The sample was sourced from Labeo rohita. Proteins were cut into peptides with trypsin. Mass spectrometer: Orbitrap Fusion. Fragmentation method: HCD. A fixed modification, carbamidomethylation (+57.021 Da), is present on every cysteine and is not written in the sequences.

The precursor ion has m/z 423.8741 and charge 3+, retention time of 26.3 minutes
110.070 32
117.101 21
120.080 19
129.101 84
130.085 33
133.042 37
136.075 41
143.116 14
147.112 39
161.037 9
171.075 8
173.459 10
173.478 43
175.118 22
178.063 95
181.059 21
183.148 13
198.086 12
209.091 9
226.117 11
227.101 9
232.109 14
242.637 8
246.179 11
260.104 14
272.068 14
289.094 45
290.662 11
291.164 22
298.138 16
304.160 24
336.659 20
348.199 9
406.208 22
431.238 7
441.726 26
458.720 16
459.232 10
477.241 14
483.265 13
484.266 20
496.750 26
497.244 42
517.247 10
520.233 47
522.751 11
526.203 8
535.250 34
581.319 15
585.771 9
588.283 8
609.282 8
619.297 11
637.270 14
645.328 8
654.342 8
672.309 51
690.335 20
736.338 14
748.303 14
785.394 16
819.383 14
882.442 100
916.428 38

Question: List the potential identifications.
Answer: VCQPLHECVK
Match probability: 0.99
Other possibilities: n/a

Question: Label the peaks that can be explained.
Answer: 110.070 imm. H; 129.101 y1-H2O; 130.085 y1-NH3; 133.042 imm. C(cam); 147.112 y1; 232.109 a2; 246.179 y2; 260.104 b2; 336.659 y5^2; 348.199 internal PLH; 406.208 y3; 441.726 y7^2; 477.241 internal PLHE; 496.750 y8-H2O^2; 497.244 y8-NH3^2; 526.203 internal HECV; 535.250 y4; 585.771 y9^2; 637.270 internal PLHEC; 672.309 y5; 736.338 internal PLHECV; 785.394 y6; 882.442 y7

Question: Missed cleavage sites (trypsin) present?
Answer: Zero missed sites.

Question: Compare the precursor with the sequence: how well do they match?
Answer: The error is -0.1 ppm relative to the theoretical m/z of 423.8741.

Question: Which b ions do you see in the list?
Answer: b2.

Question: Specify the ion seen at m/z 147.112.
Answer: The ion y1 gives the peak at m/z 147.112; it corresponds to the last residue (K), charge 1+.